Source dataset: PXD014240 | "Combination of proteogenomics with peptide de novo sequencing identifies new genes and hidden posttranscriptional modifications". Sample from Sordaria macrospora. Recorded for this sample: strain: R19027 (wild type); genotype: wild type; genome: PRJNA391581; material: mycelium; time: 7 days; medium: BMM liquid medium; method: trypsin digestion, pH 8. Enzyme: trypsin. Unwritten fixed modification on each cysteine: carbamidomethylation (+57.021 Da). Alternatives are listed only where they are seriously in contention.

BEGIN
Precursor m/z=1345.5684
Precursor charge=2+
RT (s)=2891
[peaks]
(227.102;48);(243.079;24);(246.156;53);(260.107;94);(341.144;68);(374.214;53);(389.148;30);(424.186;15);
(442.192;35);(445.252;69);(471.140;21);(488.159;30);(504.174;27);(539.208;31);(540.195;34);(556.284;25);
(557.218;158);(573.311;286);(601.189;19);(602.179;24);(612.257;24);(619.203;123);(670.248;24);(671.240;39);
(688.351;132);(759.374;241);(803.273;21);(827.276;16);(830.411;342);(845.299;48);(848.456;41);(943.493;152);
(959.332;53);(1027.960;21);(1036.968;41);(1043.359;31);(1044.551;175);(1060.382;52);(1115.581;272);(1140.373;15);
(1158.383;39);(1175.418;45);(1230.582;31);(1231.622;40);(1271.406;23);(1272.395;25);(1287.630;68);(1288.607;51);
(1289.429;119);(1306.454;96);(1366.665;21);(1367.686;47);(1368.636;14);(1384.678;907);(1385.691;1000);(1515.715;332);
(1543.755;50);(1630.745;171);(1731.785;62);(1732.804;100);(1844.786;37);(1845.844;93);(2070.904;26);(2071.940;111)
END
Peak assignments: y14+ iso1 at 1385.691 | y14+ at 1384.678 | y8+ at 830.411 | y15+ at 1515.715 | y5+ at 573.311 | y11+ at 1115.581 | y7+ at 759.374 | y10+ at 1044.551 | y16+ at 1630.745 | PENTD internal at 557.218 | y9+ at 943.493 | b5+ at 619.203 | b11-NH3+ at 1289.429 | y20+ at 2071.940 | b11+ at 1306.454 | b2+ at 260.107 | y18+ at 1845.844 | y4+ at 445.252 | y13+ at 1287.630 | PEN internal at 341.144 | y17+ at 1731.785 | y3+ at 374.214 | b8+ at 959.332 | y2+ at 246.156 | b9+ at 1060.382 | PE internal at 227.102 | b7+ at 845.299 | b10+ at 1175.418 | b10-NH3+ at 1158.383 | PENT internal at 442.192 | b9-NH3+ at 1043.359 | b3+ at 389.148 | QEDD internal at 488.159 | b4+ at 504.174 | y5-NH3+ at 556.284 | b2-NH3+ at 243.079 | b5-NH3+ at 602.179 | y14-H2O+ at 1366.665 | y20-NH3++ at 1027.960 | b5-H2O+ at 601.189 | b7-H2O+ at 827.276
Possible sequences:
1) MQEDDPENTDMPGDATLAADQAQAR	confident
Modified residues: none; Molecular formula: C106H168N32O46S2; Theoretical neutral mass: 2689.1232 Da; Precursor error: -0.3 ppm; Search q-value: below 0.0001; Protein: calcium/calmodulin-dependent protein kinase (SMACR_04619, A0A8S9A796); Position in protein: 319-343; Neutral mass: 2689.122 Da